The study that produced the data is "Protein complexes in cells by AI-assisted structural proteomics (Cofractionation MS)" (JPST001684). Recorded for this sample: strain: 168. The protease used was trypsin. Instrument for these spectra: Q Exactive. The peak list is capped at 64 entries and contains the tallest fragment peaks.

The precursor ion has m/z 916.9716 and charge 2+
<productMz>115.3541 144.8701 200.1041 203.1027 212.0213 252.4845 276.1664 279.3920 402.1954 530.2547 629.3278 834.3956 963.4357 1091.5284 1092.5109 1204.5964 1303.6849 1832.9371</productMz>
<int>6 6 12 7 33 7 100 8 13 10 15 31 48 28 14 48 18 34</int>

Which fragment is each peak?
y2: 276.1664
y8: 834.3956
y9: 963.4357
y10: 1091.5284
y12: 1303.6849
b2: 203.1027
b4: 402.1954
b5: 530.2547
b6: 629.3278
precursor: 1832.9371
int(AQ): 200.1041

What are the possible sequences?
TTAQQVLKEAGVSEDTR
Confidence in the match: 99%